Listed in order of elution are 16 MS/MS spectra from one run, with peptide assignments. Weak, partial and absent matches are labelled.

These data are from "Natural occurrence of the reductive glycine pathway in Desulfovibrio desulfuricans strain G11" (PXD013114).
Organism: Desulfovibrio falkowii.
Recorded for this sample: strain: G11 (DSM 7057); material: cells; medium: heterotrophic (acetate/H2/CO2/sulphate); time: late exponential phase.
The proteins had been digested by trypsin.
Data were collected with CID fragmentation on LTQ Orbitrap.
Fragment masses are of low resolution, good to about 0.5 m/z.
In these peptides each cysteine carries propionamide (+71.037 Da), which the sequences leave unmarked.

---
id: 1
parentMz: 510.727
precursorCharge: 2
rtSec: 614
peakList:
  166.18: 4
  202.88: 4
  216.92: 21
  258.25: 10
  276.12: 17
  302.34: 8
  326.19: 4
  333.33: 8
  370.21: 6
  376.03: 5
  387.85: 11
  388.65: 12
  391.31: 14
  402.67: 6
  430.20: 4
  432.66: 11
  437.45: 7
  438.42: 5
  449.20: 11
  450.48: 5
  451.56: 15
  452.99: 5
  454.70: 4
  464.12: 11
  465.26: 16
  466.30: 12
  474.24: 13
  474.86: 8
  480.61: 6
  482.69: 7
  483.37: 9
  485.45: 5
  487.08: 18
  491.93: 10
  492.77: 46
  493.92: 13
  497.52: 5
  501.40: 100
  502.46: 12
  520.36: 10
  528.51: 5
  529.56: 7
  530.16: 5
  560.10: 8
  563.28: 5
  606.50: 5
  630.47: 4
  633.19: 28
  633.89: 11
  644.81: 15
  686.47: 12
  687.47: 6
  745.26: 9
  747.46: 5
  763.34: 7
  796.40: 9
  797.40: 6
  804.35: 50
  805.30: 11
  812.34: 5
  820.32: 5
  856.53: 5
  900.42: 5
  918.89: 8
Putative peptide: TDGNLEDEK (prob. 99%)
Formula: C40H65N11O20 | Explained intensity: 24% | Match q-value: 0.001
Explained peaks: 276.12 y2 +EK; 391.31 y3 +D; 520.36 y4 +E; 633.19 y5 +L; 747.46 y6 +N; 804.35 y7 +G; 402.67 y7++; 216.92 b2 +TD; 745.26 b7; 370.21 b4-H2O; 805.30 y7 13C

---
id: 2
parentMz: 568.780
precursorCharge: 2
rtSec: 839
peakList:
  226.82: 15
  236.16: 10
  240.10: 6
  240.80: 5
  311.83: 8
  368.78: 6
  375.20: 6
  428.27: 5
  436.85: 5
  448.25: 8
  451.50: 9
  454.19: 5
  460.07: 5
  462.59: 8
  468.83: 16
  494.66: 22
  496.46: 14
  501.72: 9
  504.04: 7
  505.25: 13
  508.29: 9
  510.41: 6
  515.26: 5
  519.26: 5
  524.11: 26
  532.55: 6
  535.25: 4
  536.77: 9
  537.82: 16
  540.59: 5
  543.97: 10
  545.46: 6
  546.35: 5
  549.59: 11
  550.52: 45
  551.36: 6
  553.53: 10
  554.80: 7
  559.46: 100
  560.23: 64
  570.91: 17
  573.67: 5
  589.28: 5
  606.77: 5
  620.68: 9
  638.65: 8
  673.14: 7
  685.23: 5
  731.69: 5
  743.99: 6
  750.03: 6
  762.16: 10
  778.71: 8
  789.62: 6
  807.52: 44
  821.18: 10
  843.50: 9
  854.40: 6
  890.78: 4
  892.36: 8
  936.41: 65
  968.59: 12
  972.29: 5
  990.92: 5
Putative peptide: VTEGM[Oxidation]EVVEK (prob. 98%)
Formula: C47H81N11O19S | Explained intensity: 32% | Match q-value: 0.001
Explained peaks: 375.20 y3 +VEK; 807.52 y7; 936.41 y8 +E; 468.83 y8++; 519.26 y9++ +T; 762.16 b7; 843.50 b8-H2O; 972.29 b9-H2O; 559.46 p-H2O++

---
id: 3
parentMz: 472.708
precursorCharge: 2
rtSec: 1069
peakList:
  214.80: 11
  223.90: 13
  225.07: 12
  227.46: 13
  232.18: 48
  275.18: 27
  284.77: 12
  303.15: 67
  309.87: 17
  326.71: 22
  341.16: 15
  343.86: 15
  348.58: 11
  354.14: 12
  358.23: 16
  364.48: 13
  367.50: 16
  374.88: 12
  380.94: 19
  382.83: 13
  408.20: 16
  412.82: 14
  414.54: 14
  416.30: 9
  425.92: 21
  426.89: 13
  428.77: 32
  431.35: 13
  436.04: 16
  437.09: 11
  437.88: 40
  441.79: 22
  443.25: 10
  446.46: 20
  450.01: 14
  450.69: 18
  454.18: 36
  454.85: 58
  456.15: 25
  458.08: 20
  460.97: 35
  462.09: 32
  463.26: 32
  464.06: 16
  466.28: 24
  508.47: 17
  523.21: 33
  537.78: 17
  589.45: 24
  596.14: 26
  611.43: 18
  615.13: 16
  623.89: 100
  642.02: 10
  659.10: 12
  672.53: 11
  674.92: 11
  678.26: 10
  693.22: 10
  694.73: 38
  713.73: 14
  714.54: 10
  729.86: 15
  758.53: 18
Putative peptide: EYEGYAGR (prob. 99%)
Formula: C41H57N11O15 | Explained intensity: 17% | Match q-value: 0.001
Explained peaks: 232.18 y2 +GR; 303.15 y3 +A; 466.28 y4 +Y; 523.21 y5 +G; 275.18 b2-H2O; 463.26 p-H2O++

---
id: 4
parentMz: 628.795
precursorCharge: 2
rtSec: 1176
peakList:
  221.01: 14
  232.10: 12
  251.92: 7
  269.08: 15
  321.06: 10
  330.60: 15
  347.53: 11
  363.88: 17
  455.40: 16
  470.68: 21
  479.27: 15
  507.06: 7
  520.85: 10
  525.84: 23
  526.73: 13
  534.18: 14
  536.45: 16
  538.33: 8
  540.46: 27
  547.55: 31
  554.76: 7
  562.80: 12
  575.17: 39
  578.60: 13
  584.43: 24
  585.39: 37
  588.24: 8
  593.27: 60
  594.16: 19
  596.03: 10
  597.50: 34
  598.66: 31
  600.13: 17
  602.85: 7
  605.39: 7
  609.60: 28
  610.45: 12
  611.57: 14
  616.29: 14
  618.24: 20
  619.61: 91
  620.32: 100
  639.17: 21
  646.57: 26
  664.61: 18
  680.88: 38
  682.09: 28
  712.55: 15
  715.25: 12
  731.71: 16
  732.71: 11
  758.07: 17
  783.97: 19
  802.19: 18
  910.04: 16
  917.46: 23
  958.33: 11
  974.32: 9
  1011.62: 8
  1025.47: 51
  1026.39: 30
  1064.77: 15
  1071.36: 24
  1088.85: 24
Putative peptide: APNGDAGVEVDGR (prob. 99%)
Formula: C50H81N17O21 | Explained intensity: 25% | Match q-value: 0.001
Explained peaks: 232.10 y2 +GR; 575.17 y5 +EVD; 802.19 y8 +AGV; 917.46 y9 +D; 974.32 y10 +G; 593.27 y12++ +PN; 1025.47 b11; 619.61 p-H2O++; 1026.39 b11 13C

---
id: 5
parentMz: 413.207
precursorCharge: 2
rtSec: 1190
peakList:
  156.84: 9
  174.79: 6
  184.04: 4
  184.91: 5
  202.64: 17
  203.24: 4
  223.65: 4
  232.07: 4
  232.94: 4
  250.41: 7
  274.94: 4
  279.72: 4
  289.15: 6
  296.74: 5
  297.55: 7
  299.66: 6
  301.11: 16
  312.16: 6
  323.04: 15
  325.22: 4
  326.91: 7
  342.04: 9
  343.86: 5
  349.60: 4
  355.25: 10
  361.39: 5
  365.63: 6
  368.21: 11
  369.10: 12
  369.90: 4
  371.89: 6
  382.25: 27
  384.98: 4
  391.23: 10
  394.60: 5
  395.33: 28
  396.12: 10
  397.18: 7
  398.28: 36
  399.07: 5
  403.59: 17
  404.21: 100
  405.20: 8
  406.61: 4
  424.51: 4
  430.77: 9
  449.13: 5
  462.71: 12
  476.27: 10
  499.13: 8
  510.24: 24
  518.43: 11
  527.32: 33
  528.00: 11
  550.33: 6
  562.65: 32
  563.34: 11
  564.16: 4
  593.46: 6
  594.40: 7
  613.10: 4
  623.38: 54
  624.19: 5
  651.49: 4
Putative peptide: TTLYDGR (prob. 80%)
Explained peaks: 232.07 y2 +GR; 510.24 y4 +YD; 623.38 y5 +L; 203.24 b2 +TT; 594.40 b5 +LYD; 404.21 p-H2O++; 624.19 y5 13C

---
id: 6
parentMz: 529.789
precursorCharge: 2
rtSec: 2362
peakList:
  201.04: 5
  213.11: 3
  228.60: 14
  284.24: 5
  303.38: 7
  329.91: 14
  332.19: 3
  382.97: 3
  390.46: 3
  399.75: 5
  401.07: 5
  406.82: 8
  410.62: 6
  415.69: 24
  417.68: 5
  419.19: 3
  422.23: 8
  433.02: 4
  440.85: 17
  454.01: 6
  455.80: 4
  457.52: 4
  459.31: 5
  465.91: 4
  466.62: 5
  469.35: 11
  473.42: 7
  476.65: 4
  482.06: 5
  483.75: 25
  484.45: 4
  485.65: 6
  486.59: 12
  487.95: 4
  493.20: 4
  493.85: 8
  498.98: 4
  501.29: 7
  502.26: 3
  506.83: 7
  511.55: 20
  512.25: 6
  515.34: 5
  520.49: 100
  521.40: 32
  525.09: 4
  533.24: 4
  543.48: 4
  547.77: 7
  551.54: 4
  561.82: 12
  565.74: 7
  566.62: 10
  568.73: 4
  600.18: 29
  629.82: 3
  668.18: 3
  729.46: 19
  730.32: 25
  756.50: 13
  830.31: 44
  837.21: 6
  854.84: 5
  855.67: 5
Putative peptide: DLTEPTVVGK (prob. 95%)
Formula: C46H79N11O17 | Explained intensity: 40% | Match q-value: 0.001
Explained peaks: 600.18 y6; 729.46 y7 +E; 830.31 y8 +T; 415.69 y8++; 329.91 b3 +DLT; 459.31 b4 +E; 756.50 b7 +PTV; 406.82 y8-H2O++; 201.04 a2; 520.49 p-H2O++

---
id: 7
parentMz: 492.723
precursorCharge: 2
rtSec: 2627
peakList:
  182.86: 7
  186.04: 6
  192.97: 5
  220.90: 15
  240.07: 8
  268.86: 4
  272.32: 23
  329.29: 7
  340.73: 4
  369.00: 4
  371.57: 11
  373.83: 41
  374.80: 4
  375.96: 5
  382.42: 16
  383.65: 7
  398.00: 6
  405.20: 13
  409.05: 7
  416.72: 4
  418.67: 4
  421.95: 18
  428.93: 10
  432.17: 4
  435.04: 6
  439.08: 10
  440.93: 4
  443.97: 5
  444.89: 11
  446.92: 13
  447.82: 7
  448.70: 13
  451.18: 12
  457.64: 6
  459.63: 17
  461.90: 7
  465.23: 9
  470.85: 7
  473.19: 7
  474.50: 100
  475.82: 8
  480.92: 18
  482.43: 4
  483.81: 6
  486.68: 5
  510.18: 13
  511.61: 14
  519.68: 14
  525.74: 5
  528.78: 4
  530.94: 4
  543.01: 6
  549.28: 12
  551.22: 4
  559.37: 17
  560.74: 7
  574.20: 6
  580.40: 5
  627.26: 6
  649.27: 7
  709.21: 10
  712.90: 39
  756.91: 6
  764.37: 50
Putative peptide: GYYDDVPR (prob. 85%)
Formula: C44H61N11O15 | Explained intensity: 17% | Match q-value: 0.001
Explained peaks: 272.32 y2 +PR; 764.37 y6; 220.90 b2 +GY; 373.83 y6-H2O++

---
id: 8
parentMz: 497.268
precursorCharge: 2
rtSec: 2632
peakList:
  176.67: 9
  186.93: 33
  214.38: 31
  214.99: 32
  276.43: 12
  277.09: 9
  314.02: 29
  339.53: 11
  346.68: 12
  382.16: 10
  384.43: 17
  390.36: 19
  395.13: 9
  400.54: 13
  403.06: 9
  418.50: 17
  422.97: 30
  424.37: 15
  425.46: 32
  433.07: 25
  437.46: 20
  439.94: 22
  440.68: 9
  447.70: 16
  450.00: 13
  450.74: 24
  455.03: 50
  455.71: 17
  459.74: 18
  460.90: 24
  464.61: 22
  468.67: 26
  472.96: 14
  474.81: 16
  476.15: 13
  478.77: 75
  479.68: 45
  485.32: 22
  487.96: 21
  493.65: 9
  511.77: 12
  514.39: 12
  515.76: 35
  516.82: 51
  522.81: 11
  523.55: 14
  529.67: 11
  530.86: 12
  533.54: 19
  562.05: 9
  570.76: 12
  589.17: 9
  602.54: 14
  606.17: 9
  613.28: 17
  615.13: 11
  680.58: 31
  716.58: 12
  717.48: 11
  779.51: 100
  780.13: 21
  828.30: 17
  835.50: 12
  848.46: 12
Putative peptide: TIVFQETR (prob. 90%)
Formula: C44H72N12O14 | Explained intensity: 19% | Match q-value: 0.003
Explained peaks: 680.58 y5; 779.51 y6 +V; 390.36 y6++; 214.99 b2 +TI; 314.02 b3 +V; 589.17 b5 +FQ; 186.93 a2

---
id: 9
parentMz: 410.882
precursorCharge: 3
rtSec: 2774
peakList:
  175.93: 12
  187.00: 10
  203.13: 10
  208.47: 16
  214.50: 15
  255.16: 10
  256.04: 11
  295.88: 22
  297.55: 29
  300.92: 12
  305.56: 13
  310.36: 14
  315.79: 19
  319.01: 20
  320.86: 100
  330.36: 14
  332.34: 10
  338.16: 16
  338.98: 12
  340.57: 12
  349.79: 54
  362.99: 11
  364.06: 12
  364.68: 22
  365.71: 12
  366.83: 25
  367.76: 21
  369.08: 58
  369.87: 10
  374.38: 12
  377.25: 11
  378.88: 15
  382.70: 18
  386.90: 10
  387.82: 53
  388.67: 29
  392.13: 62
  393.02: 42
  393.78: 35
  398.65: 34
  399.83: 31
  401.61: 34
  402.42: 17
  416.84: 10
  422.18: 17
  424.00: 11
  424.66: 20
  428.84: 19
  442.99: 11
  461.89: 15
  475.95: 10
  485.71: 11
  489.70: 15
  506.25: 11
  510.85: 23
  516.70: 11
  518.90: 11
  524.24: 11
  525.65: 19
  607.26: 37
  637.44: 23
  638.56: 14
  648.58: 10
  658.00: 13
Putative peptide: GHRQDFTTIR (prob. 80%)
Explained peaks: 637.44 y5; 518.90 y8++ +RQD; 392.13 y9+++ +H

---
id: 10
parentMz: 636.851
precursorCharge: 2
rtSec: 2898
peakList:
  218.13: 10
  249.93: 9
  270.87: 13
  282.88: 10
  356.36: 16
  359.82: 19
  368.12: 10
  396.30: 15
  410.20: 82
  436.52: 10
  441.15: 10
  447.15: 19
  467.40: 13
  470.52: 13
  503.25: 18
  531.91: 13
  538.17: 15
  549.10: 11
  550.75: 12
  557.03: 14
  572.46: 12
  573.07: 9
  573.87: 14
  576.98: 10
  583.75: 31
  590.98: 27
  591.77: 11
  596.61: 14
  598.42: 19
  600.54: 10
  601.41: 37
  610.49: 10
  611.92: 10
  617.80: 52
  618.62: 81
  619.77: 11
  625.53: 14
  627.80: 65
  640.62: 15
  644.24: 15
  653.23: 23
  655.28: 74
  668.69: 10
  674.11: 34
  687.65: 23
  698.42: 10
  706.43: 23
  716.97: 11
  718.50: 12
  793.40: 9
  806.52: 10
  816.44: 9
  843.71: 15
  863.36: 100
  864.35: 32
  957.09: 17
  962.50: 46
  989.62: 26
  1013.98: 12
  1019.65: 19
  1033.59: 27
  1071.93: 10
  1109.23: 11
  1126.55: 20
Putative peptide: APAAVGPYSQAIK (prob. 99%)
Formula: C58H93N15O17 | Explained intensity: 30% | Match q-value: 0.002
Explained peaks: 806.52 y7; 863.36 y8 +G; 962.50 y9 +V; 1033.59 y10 +A; 601.41 y12++ +PA; 410.20 b5; 1126.55 b12; 627.80 p-H2O++; 864.35 y8 13C

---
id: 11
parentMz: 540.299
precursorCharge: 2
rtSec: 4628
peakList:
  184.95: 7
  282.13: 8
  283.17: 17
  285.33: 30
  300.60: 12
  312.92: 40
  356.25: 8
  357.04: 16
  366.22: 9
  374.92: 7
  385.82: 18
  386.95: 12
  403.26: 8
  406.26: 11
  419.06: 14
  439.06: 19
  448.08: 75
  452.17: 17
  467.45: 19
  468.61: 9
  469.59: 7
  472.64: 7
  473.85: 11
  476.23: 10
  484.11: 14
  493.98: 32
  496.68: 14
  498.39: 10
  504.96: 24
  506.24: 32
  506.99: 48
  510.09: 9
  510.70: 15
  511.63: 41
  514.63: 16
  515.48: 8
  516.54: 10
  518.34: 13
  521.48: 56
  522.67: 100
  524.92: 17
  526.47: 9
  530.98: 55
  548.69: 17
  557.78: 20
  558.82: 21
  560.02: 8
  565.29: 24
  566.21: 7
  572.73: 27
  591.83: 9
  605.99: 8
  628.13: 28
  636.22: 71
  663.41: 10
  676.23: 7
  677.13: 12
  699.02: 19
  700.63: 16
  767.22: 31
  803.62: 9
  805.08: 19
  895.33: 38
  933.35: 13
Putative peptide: ALQMALAYAK (prob. 99%)
Formula: C49H82N12O13S | Explained intensity: 32% | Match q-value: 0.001
Explained peaks: 452.17 y4; 565.29 y5 +L; 283.17 y5++; 636.22 y6 +A; 767.22 y7 +M; 895.33 y8 +Q; 448.08 y8++; 184.95 b2 +AL; 312.92 b3 +Q; 628.13 b6 +MAL; 933.35 b9 +AYA; 530.98 p-H2O++; 566.21 y5 13C

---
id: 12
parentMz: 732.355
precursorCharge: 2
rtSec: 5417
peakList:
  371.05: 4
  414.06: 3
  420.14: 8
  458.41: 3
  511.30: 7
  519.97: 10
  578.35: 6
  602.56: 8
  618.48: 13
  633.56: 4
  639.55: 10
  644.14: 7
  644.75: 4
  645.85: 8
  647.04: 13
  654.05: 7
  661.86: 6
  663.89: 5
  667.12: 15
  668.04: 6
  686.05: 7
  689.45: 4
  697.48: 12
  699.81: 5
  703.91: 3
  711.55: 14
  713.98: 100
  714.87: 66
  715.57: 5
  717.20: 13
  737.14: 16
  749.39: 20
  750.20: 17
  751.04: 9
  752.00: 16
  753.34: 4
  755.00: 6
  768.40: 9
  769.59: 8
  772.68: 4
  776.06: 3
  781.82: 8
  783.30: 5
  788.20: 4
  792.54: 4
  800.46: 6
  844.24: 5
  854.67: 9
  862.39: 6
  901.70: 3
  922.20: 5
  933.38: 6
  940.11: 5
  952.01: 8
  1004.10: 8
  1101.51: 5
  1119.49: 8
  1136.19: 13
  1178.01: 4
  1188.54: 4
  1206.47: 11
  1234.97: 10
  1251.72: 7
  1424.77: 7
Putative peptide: SGLSDAALWEASEK (prob. 90%)
Formula: C63H98N16O24 | Explained intensity: 9% | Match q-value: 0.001
Explained peaks: 749.39 y6; 862.39 y7 +L; 933.38 y8 +A; 1119.49 y10 +DA; 1206.47 y11 +S; 844.24 y7-H2O

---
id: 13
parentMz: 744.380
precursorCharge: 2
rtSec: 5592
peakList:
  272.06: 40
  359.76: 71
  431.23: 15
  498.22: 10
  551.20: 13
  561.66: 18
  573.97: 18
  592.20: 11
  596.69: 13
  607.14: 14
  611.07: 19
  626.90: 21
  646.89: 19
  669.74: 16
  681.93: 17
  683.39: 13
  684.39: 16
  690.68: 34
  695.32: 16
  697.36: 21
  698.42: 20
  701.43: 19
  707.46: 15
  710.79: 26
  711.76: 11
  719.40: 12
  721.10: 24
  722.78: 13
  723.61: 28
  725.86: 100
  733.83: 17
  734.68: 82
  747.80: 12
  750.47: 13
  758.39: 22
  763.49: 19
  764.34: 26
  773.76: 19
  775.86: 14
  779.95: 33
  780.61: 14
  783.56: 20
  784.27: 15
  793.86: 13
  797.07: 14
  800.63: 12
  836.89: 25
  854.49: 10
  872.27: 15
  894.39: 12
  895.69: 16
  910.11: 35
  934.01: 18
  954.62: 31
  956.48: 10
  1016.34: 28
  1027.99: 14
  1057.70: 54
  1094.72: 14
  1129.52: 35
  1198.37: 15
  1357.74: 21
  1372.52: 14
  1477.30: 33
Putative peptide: APDFTLAANDLSPR (prob. 90%)
Formula: C65H102N18O22 | Explained intensity: 15% | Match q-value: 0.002
Explained peaks: 272.06 y2 +PR; 701.43 y6; 956.48 y9 +LAA; 1057.70 y10 +T; 431.23 b4; 1016.34 b10; 1129.52 b11 +L; 1198.37 b12-H2O

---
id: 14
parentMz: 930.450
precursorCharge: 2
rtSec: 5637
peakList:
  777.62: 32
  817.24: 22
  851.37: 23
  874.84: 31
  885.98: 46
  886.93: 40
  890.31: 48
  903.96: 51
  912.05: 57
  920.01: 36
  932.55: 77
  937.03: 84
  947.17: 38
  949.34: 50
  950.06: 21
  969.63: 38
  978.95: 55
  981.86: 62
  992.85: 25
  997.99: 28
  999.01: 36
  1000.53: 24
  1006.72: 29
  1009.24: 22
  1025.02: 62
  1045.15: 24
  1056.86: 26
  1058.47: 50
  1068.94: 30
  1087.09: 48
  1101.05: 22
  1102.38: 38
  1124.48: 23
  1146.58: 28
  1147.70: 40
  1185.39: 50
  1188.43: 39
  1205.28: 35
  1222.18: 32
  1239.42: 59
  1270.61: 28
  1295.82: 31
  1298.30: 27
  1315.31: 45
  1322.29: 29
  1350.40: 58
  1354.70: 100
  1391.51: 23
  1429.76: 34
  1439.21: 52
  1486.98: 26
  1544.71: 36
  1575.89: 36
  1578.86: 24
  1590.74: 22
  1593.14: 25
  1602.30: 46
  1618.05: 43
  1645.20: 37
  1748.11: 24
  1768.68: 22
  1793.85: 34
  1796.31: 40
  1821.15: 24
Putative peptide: ACFIDPYQGAAAATYAR (prob. 50%)
Explained peaks: 851.37 y9; 1239.42 y12 +PYQ; 1354.70 y13 +D; 1009.24 b8; 1350.40 b13; 1124.48 y11-H2O

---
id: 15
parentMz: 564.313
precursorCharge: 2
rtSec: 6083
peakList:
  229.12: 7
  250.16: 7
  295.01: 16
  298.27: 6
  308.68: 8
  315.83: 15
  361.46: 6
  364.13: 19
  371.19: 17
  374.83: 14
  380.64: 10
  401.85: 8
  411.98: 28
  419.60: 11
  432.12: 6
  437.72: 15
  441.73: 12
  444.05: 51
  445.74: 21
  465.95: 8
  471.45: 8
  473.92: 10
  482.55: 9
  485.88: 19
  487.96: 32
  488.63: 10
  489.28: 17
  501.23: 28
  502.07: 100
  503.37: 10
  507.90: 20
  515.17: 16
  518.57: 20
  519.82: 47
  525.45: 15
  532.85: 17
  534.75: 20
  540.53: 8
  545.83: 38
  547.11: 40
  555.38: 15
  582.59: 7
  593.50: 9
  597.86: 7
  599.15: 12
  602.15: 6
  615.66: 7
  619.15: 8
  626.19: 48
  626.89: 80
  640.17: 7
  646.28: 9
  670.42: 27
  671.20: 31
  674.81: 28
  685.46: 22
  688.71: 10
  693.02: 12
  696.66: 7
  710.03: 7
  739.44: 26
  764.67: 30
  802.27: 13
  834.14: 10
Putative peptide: AADMLPAGLLR (prob. 90%)
Formula: C49H86N14O14S | Explained intensity: 20% | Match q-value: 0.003
Explained peaks: 626.19 y6; 739.44 y7 +L; 502.07 b5; 599.15 b6 +P; 670.42 b7 +A; 371.19 b4-H2O; 555.38 p-H2O++

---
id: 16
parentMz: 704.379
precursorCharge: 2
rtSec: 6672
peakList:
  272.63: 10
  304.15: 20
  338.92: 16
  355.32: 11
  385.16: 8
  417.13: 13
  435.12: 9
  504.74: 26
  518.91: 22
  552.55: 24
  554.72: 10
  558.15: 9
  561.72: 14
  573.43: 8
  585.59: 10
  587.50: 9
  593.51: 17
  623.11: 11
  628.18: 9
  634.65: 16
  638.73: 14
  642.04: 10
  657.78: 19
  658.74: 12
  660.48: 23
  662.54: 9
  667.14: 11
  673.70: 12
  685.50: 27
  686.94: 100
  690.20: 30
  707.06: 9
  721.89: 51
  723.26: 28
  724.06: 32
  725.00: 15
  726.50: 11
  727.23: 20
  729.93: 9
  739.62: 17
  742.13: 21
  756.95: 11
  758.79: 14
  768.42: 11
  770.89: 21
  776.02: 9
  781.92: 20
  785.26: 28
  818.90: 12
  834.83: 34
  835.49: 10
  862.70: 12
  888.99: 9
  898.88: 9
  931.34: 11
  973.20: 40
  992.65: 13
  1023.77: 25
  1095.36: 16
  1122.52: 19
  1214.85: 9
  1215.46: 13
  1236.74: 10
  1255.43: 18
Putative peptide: EGVVSTFTGIIER (prob. 90%)
Formula: C62H102N16O21 | Explained intensity: 8% | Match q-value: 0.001
Explained peaks: 304.15 y2 +ER; 417.13 y3 +I; 587.50 y5 +GI; 835.49 y7 +FT; 1122.52 y10 +VST; 385.16 b4; 573.43 b6 +ST